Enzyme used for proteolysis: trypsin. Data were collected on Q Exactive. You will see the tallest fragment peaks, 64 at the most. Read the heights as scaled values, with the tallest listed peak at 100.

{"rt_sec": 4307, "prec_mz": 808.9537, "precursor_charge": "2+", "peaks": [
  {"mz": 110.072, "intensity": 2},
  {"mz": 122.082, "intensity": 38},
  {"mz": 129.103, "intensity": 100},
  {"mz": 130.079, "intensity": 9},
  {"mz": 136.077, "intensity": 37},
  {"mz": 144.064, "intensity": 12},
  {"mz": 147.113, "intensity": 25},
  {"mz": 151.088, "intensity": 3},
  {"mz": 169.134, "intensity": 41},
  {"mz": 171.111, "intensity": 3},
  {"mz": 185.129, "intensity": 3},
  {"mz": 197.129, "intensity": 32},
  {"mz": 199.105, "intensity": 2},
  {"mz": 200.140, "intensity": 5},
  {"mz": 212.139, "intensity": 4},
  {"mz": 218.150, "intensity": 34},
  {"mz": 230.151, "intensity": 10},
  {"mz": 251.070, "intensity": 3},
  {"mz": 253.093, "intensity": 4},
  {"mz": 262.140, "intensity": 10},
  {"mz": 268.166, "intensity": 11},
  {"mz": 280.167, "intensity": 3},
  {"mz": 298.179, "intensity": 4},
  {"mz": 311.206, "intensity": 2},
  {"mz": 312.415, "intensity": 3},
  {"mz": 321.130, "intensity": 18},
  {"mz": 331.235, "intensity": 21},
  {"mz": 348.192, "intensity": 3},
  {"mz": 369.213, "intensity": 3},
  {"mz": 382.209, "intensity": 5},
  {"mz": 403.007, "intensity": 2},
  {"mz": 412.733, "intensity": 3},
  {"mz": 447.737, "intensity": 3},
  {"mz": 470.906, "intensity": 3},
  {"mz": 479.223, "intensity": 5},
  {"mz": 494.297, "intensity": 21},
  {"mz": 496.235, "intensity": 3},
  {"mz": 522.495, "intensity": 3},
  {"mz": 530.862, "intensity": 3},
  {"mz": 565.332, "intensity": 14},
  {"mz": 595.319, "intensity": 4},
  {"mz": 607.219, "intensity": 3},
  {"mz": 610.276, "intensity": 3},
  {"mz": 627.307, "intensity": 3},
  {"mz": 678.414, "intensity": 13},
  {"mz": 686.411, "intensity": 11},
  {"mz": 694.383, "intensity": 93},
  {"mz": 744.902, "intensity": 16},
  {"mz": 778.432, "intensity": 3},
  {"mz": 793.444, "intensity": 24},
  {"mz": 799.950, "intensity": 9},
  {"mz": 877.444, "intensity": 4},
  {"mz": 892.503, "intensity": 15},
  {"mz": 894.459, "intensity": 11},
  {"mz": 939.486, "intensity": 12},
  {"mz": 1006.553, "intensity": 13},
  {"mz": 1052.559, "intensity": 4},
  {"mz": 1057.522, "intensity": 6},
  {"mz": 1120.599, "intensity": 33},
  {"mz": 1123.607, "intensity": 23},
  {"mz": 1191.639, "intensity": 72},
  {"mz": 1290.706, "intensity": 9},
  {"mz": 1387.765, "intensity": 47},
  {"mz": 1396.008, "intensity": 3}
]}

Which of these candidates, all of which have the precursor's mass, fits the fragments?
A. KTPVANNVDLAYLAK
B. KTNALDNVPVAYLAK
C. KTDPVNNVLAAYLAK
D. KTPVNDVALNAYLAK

A

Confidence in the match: 99%
Fragment assignments: y1 (147.113), y2 (218.150), y3 (331.235), y4 (494.297), y5 (565.332), y6 (678.414), y7 (793.444), y8 (892.503), y9 (1006.553), y10 (1120.599), y11 (1191.639), y12 (1290.706), y13 (1387.765), y13(2+) (694.383), y14(2+) (744.902), b2 (230.151), b8(2+) (412.733), b9 (939.486), b10 (1052.559), b11 (1123.607), y1-H2O (129.103), y2-H2O (200.140), b2-H2O (212.139), prec-H2O(2+) (799.950), int. PV-CO (169.134), int. VA (171.111), int. LA (185.129), int. PV (197.129), int. PVA (268.166), int. LAY (348.192), int. TPVA (369.213), int. PVAN (382.209), int. PVANNV (595.319), imm. Y (136.077)